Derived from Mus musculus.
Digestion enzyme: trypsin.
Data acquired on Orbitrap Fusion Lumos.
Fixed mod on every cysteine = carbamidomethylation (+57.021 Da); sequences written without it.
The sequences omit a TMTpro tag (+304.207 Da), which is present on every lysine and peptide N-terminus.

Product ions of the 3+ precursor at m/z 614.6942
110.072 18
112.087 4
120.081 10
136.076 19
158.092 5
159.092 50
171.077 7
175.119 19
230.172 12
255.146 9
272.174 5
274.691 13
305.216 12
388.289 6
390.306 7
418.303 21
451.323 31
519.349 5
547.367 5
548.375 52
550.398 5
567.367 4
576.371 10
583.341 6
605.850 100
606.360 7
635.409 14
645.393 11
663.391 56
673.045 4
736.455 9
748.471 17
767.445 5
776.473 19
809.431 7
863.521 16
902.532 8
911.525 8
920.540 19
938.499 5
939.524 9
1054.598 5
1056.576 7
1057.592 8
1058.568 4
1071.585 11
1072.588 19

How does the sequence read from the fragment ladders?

Precursor m/z 614.6942, charge 3+, neutral mass 1841.061 Da.

y series (read from the C-terminus; start 19.018, water plus a proton):
y1 451.323: +432.305 = K(+304.21)
y2 548.375: +97.052 = P
y3 635.409: +87.034 = S
y4 736.455: +101.046 = T
Remaining mass between the last y ion and MH+: 1105.61 = an open gap

Take a proton (1.007) as the start and read the b series from the N-terminus:
b1 418.303: +417.296 = L/I with the terminal +304.21
b2 519.349: +101.046 = T
b3 576.371: +57.022 = G
b ion 863.521: +287.150 = tentatively M + R, order unknown
b ion 920.540: +57.019 = G

b 920.540 plus y 736.455 differs from the neutral mass plus two protons by 186.08 = W

That gives LTG{287.150}GWTSPK; these steps do not settle the rest. Read L as L or I.

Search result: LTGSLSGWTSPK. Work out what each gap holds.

The gap of 287.150 is SLS, calculated 287.148.
The whole peptide comes to 1841.054 Da, against 1841.061 measured.

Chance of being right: 99%
Ion assignments: y1 = 451.323 | y2 = 548.375 | y2 2+ = 274.691 | y3 = 635.409 | y4 = 736.455 | b1 = 418.303 | b2 = 519.349 | b3 = 576.371 | b6 = 863.521 | b7 = 920.540 | b4-H2O = 645.393 | b7-H2O = 902.532 | a1 = 390.306 | imm(W) = 159.092 | intact tag = 305.216